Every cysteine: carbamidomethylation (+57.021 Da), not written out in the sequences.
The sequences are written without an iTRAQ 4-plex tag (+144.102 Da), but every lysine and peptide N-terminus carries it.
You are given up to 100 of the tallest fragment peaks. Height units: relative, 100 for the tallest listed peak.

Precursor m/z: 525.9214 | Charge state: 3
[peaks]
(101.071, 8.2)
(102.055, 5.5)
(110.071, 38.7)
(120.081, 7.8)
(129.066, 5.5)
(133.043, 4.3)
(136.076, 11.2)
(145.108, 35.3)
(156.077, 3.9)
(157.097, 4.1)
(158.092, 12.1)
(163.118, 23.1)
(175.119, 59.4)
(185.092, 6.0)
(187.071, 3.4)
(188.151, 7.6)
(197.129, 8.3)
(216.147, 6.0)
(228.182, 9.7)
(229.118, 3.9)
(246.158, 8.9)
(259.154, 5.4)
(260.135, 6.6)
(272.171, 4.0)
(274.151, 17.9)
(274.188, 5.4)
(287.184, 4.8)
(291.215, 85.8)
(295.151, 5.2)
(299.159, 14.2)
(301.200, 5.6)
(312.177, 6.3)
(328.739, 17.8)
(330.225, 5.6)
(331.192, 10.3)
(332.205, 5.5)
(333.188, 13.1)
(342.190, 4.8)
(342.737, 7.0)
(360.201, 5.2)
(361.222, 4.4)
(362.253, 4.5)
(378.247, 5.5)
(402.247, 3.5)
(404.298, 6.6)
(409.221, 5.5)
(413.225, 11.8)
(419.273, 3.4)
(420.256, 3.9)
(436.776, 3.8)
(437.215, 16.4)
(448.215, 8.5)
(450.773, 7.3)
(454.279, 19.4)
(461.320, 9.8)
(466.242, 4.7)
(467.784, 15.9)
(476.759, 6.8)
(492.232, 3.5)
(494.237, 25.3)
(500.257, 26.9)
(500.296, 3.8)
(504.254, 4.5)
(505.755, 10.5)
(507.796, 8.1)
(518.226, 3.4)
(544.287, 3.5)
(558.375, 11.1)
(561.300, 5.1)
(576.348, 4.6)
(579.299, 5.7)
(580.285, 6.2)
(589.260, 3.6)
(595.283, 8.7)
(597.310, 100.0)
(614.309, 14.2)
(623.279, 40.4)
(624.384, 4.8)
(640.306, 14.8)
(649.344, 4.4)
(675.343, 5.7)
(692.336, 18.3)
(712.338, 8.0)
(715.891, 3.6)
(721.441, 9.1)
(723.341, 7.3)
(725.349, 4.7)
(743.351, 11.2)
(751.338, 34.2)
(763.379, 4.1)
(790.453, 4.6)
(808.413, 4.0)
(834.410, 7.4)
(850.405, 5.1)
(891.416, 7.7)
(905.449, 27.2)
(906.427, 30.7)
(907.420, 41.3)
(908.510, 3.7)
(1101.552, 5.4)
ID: EYGEQIDPSTHR
P(correct): 99%
Formula: C64[13C]3H102N19[15N]O24; Theoretical neutral mass: 1574.7447 Da; Mass error: -1.5 ppm; Share of listed intensity explained: 44%; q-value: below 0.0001; Taxon: Mus musculus; Measured neutral mass: 1574.742 Da
Matched peaks: 597.310 (y5) | 175.119 (y1) | 623.279 (b4) | 110.071 (imm. H) | 145.108 (intact tag) | 751.338 (b5) | 500.257 (y4) | 494.237 (b3) | 274.151 (b1) | 437.215 (b2) | 299.159 (y5 2+) | 158.092 (y1-NH3) | 413.225 (y3) | 136.076 (imm. Y) | 246.158 (a1) | 595.283 (a4) | 101.071 (imm. Q) | 712.338 (y6) | 723.341 (a5) | 312.177 (y2) | 580.285 (y5-NH3) | 579.299 (y5-H2O) | 102.055 (imm. E) | 409.221 (a2) | 295.151 (y2-NH3) | 466.242 (a3)

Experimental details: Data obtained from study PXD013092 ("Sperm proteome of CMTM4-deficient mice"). The sample was taken from Mus musculus. Recorded for this sample: material: sperm; itraq mix: Cmtm4 knockout and wild type. Proteins were digested with trypsin. Acquired on Q Exactive.